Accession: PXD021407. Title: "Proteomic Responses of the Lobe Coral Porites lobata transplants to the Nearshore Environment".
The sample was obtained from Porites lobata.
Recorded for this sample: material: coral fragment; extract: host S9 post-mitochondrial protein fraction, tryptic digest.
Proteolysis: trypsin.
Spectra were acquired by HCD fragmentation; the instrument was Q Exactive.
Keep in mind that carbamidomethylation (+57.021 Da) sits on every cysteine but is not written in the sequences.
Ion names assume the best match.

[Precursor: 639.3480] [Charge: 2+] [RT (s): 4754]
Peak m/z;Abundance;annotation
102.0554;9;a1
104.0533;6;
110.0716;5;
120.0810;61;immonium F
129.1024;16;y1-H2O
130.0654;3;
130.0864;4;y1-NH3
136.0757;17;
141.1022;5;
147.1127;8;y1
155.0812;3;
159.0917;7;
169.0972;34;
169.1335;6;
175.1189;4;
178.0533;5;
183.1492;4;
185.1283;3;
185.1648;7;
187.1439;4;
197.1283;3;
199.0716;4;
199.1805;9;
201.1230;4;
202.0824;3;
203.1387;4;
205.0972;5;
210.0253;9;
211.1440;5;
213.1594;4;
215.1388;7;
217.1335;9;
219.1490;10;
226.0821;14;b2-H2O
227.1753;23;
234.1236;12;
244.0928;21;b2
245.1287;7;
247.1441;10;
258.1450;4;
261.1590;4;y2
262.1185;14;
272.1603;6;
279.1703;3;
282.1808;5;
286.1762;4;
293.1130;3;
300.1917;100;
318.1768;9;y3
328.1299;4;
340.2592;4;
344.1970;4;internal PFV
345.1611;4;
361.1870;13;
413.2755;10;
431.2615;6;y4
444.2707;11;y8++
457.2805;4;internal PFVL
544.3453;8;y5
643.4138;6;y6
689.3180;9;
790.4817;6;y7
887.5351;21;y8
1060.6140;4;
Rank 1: ENFPFVLLGNK
Probability correct: 99%
Modifications: none | Formula: C61H92N14O16 | Calculated mass: 1276.6816 Da | Mass error: -0.1 ppm | Explained intensity: 33% | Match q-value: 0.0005 | Protein match: Ras-related protein Rab-7a (PLOB_00026105, A0ABN8NUP7) | Organism: Porites lobata | Neutral mass: 1276.681 Da | Specificity: one end was not made by the enzyme